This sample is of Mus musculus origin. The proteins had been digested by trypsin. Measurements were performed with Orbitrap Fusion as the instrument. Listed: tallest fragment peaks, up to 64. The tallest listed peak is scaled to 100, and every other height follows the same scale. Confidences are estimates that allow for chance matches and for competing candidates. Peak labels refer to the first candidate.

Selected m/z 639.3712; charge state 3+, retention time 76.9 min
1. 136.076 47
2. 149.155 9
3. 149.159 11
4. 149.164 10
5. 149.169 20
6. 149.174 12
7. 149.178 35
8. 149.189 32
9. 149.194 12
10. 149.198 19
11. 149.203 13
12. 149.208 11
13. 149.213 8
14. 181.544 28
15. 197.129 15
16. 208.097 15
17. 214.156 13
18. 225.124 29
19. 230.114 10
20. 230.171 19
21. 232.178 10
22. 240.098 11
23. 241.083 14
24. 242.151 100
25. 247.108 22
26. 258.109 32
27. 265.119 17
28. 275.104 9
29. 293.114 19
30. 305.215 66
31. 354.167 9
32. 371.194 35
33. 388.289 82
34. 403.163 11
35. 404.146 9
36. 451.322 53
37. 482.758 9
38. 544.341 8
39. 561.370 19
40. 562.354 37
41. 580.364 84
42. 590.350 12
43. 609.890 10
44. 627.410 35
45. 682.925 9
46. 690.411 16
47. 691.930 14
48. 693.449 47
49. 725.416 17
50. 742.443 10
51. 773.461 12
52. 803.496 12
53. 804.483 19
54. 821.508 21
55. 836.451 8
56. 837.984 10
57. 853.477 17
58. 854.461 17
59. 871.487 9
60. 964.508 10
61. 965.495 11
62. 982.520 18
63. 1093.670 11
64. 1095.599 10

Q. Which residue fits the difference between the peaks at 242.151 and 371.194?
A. It works out to 129.043, which fits glutamate (E) (residue mass 129.043).

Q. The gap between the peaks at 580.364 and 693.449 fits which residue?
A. The residue matching the gap of 113.085 is leucine or isoleucine (L/I), residue mass 113.084.

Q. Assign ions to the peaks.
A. [(451.322, "y(1) +K(tmtpro)"), (580.364, "y(2) +E"), (693.449, "y(3) +L"), (821.508, "y(4) +Q"), (627.410, "y(5)++ +K(tmtpro)"), (691.930, "y(6)++ +E"), (773.461, "y(7)++ +Y"), (837.984, "y(8)++ +E"), (242.151, "b(2) +IQ"), (371.194, "b(3) +E"), (1095.599, "b(6) +YEK(tmtpro)"), (562.354, "y(2)-H2O"), (803.496, "y(4)-H2O"), (804.483, "y(4)-NH3"), (682.925, "y(6)-H2O++"), (225.124, "b(2)-NH3"), (354.167, "b(3)-NH3"), (214.156, "a(2)"), (230.114, "internal QE-CO"), (240.098, "internal QE-H2O"), (258.109, "internal QE"), (265.119, "internal EY-CO"), (275.104, "internal EY-H2O"), (293.114, "internal EY"), (561.370, "internal K(tmtpro)Q"), (690.411, "internal EK(tmtpro)Q"), (725.416, "internal YEK(tmtpro)"), (853.477, "internal YEK(tmtpro)Q"), (854.461, "internal EYEK(tmtpro)"), (136.076, "imm. Y"), (305.215, "cleaved tag")]

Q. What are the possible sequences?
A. IQEYEK(tmtpro)QLEK(tmtpro) [99%]

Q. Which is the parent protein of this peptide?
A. ATP synthase peripheral stalk subunit d, mitochondrial (Atp5pd, Q9DCX2), residues 112 to 121.

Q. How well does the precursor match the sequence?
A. That is an error of +0.3 ppm, since the calculated m/z is 639.3710.

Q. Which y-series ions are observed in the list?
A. y1, y2, y3, y4, y5, y6, y7 and y8.

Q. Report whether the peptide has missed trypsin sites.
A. 1, namely after K6.